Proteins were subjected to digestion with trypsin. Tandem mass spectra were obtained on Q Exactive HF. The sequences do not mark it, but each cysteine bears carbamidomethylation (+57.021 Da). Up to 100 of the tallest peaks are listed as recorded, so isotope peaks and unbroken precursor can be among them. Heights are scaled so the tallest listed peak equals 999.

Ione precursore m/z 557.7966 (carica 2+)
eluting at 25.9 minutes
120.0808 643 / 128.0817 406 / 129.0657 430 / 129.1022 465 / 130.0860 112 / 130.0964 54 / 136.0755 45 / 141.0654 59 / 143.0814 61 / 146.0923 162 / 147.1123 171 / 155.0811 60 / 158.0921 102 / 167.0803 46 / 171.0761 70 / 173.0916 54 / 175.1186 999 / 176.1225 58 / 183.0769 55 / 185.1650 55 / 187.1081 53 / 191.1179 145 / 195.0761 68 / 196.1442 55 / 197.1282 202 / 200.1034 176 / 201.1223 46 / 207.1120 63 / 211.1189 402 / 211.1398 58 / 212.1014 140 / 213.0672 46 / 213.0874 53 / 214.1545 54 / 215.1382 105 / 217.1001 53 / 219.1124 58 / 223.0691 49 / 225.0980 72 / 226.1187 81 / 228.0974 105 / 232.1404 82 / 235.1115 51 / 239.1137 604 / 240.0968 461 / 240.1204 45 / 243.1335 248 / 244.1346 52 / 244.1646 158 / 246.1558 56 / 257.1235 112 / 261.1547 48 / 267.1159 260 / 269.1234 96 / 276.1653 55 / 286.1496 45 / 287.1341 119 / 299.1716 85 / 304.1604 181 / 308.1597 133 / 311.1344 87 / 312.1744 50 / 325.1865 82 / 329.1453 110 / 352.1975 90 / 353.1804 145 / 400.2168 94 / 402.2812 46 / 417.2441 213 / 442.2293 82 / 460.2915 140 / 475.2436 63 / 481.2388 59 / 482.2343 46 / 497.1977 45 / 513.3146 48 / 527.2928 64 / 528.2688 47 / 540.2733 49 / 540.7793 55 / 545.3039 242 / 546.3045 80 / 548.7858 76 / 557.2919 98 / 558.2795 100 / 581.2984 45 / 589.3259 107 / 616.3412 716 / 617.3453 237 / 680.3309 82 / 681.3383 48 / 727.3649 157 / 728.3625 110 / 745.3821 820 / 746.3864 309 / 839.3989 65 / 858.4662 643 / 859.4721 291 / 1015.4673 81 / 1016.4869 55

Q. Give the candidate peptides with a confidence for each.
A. QQIEAQIER
Posterior probability: 0.99
Alternative assignments: none in contention

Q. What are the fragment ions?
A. 158.0921 -> y1-NH3 | 175.1186 -> y1 | 176.1225 -> y1 13C | 200.1034 -> internal AQ | 215.1382 -> internal IE-CO | 239.1137 -> b2-H2O | 240.0968 -> b2-NH3 | 243.1335 -> internal IE | 244.1346 -> internal IE 13C | 257.1235 -> b2 | 286.1496 -> y2-H2O | 287.1341 -> y2-NH3 | 304.1604 -> y2 | 311.1344 -> internal EAQ-H2O | 329.1453 -> internal EAQ | 352.1975 -> b3-H2O | 353.1804 -> b3-NH3 | 400.2168 -> y3-NH3 | 417.2441 -> y3 | 442.2293 -> internal QIEA | 481.2388 -> b4-H2O | 527.2928 -> y4-H2O | 545.3039 -> y4 | 546.3045 -> y4 13C | 548.7858 -> p-H2O^2 | 616.3412 -> y5 | 617.3453 -> y5 13C | 680.3309 -> b6-H2O | 681.3383 -> b6-H2O 13C | 727.3649 -> y6-H2O | 728.3625 -> y6-H2O 13C | 745.3821 -> y6 | 746.3864 -> y6 13C | 858.4662 -> y7 | 859.4721 -> y7 13C

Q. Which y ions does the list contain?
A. y1, y2, y3, y4, y5, y6 and y7.

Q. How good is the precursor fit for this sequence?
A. Calculated m/z: 557.7962; error: +0.7 ppm.

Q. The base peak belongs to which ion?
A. Ion y1 is the peak at m/z 175.1186: the last residue (R), charge 1+.